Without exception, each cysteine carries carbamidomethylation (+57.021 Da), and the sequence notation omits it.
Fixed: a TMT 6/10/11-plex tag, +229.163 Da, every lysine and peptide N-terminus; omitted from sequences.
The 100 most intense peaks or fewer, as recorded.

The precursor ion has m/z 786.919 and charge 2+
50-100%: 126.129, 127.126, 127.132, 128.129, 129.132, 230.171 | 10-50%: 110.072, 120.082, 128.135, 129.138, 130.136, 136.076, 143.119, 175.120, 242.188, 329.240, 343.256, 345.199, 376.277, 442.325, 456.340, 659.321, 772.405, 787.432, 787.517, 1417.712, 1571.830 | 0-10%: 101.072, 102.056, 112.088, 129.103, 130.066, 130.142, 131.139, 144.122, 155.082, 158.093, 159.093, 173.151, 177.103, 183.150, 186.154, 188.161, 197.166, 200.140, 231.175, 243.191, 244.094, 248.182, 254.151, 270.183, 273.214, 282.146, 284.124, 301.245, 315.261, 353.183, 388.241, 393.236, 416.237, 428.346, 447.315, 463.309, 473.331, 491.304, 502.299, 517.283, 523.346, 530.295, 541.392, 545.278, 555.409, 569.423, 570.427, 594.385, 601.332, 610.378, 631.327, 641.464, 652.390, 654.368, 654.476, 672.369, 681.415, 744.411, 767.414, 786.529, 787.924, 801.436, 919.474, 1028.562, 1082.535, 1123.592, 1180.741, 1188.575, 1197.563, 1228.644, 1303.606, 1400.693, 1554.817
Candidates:
1. DAENLFYDK: 0.99
Modified residues: only the fixed ones; Monoisotopic mass: 1571.8237 Da; Share of listed intensity explained: 60%; Cleavages seen: 8 of 8; From protein: Glutamine synthetase (glnA2, Q0K3K9); Residues: 297-305; Species: Cupriavidus necator
Marked peaks:
ion	m/z
y1	376.277
y2	491.304
y3	654.368
y4	801.436
y6	1028.562
y8	1228.644
b1	345.199
b2	416.237
b3	545.278
b4	659.321
b5	772.405
b6	919.474
b7	1082.535
b8	1197.563
a2	388.241
a3	517.283
a4	631.327
a5	744.411
imm(E)	102.056
imm(F)	120.082
imm(Y)	136.076
intact tag	230.171
tag reporter	126.129
tag reporter	127.126
tag reporter	127.132
tag reporter	128.129
tag reporter	128.135
tag reporter	129.132
tag reporter	129.138
tag reporter	130.136
tag reporter	130.142
tag reporter	131.139
intact tag 13C	231.175

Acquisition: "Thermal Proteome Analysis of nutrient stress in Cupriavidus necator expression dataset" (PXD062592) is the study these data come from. The sample under study is from Cupriavidus necator H16. The sample: strain: H16; material: cells. The peptides result from digestion with trypsin. The instrument in this experiment was Q Exactive. Peaks come from MaxQuant's processed lists, in which most multiply charged fragments are given as 1+.